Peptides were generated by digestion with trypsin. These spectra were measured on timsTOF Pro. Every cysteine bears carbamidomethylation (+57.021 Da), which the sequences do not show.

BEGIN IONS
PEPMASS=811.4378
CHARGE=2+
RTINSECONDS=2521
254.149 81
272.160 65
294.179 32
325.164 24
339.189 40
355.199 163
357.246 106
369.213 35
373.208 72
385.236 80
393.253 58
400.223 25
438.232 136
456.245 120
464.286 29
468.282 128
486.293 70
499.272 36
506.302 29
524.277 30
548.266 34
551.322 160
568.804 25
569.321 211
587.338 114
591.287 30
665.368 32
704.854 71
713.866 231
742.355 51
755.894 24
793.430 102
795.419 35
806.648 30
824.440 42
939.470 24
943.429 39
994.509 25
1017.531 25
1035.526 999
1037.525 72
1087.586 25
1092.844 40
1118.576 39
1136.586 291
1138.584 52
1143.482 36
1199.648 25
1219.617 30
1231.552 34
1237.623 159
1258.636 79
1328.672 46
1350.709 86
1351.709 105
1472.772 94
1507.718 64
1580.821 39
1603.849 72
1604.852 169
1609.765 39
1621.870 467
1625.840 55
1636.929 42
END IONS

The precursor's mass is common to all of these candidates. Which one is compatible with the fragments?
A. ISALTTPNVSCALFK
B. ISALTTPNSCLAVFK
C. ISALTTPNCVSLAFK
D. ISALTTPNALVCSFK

ISALTTPNSCLAVFK, choice B.

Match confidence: 99%
Fragment assignments:
- 1035.526: y9
- 1621.870: precursor
- 1136.586: y10
- 569.321: b6-H2O
- 1237.623: y11
- 468.282: b5-H2O
- 587.338: b6
- 1351.709: y12 isotope
- 1350.709: y12
- 254.149: b3-H2O
- 373.208: internal SALT
- 486.293: b5
- 272.160: b3
- 393.253: y3
- 1328.672: b13
- 824.440: y7
- 1118.576: y10-H2O
- 294.179: y2
- 1219.617: y11-H2O
- 464.286: y4
- 1017.531: y9-H2O